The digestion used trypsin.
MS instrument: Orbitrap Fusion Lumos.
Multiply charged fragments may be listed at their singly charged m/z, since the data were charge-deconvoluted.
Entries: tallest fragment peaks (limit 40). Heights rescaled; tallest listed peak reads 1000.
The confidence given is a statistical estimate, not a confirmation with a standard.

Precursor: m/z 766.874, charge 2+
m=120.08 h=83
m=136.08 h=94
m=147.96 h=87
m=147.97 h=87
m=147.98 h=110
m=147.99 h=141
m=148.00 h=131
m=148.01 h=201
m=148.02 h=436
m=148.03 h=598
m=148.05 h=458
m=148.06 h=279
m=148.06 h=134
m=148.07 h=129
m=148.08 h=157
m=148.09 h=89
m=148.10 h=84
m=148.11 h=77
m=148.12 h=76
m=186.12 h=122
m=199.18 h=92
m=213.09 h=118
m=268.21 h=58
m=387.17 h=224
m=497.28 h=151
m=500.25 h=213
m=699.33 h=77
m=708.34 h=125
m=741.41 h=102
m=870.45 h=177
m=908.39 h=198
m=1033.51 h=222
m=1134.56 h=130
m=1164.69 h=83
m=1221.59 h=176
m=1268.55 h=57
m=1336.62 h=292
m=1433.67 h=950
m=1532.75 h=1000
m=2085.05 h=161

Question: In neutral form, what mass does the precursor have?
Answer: 1531.733 Da, which is the difference m/z − 1.00728 multiplied by 2.

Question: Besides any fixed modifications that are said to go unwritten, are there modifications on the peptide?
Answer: Yes: a heavy SILAC label on K14.

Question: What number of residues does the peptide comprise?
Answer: Its length is 14 residues.

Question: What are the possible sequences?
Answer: VPDSTYEMIGGLDK(+8)
Match confidence: 99%

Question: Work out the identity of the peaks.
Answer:
497.28  y5
741.41  y7
870.45  y8
1033.51  y9
1134.56  y10
1221.59  y11
1336.62  y12
1433.67  y13
708.34  y13-H2O^2+
136.08  Imm-Y

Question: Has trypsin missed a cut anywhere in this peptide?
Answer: No, none.

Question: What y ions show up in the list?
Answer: y5, y7, y8, y9, y10, y11, y12 and y13.

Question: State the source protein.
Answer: 26S proteasome regulatory subunit 8 (PSMC5, P62195), residues 143 to 156.

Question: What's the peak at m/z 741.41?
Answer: Assignment for m/z 741.41: y7, i.e. the last 7 residues (MIGGLDK), charge 1+.